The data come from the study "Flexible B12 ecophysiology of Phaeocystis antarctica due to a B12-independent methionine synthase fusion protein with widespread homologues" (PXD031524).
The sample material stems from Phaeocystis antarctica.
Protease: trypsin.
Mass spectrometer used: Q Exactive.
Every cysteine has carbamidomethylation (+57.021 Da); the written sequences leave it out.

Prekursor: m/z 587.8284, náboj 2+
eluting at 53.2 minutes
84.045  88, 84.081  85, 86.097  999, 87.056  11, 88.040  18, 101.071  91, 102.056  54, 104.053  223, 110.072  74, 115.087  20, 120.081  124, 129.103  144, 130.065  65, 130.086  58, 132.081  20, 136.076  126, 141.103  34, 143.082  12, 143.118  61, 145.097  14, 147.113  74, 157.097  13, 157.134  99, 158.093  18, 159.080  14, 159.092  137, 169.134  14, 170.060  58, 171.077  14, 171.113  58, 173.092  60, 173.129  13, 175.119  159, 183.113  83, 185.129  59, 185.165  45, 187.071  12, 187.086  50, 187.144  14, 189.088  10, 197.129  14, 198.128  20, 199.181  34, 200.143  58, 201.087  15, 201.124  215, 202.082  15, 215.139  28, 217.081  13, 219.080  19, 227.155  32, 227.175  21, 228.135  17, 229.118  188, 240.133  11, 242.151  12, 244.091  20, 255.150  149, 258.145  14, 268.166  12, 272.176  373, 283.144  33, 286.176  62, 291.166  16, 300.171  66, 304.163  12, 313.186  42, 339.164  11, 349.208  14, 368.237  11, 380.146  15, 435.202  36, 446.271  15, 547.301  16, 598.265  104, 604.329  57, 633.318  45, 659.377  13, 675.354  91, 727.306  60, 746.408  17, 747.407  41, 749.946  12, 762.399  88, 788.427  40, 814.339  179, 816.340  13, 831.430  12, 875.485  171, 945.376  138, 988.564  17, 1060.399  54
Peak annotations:
- y1 +K, 147.113
- y3 +TT, 349.208
- y5 +PT, 547.301
- y6 +G, 604.329
- y8 +SA, 762.399
- y9 +L, 875.485
- y10 +I, 988.564
- b2 +WI, 300.171
- y1-H2O, 129.103
- y1-NH3, 130.086
- a2, 272.176
- immonium K-NH3, 84.081
- immonium L/I, 86.097
- immonium W, 159.092
Putative peptide: WILSAGPTTTK
Chance of being right: 99%
PTMs: none | Molecular formula: C54H87N13O16 | Calculated monoisotopic mass: 1173.6394 Da | Precursor error: +2.4 ppm | Explained intensity: 38% | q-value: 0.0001 | Source protein: proton-translocating NAD(P)(+) transhydrogenase (PANT1444_LOCUS2864, A0A7S0E390) | Residues: 47-57 | Species: Phaeocystis antarctica | Measured neutral mass: 1173.642 Da | Residues whose order the peaks leave open: S4-A5, P7-T8
Likely co-fragmented peptide: AIQILGGEVGSK (2+), giving b2 185.129, y3 291.166, b3 313.186, y7 633.318, y8 746.408